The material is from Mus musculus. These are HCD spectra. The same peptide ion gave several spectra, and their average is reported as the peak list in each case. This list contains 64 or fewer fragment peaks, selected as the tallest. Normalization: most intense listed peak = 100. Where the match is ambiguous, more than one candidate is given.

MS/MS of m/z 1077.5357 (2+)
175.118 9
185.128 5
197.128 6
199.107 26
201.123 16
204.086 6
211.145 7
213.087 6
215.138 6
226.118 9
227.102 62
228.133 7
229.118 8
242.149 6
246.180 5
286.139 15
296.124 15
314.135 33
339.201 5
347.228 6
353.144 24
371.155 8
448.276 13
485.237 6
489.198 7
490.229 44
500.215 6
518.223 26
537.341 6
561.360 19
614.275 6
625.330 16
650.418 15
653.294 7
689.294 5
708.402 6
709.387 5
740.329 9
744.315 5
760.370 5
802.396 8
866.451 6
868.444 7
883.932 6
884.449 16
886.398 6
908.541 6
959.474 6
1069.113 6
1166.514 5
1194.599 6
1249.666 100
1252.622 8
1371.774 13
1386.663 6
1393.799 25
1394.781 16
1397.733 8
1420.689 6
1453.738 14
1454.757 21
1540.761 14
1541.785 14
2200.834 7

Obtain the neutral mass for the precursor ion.
2153.057 Da; that is (m/z − 1.00728) times 2.

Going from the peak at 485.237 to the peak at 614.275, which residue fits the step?
The match is glutamate (E): gap 129.038, residue mass 129.043.

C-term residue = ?
Lysine (K).

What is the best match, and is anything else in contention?
Q[Gln->pyro-Glu]LYPESGFPEDFSILTTVK
How sure: very high

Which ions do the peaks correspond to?
a2 197.128, y2 246.180, internal PES-H2O 296.124, internal PES 314.135, y3 347.228, b3-NH3 371.155, y4 448.276, b4 485.237, internal FPED 489.198, internal PESGF 518.223, y5 561.360, b5 614.275, y11 2+ 625.330, b7-H2O 740.329, y16 2+ 883.932, y8 908.541, y11 1249.666, y13 1453.738, y13 isotope 1454.757, y14 1540.761, y14 isotope 1541.785

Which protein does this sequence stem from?
Collagen alpha-1(V) chain (Col5a1, O88207), residues 89 to 107.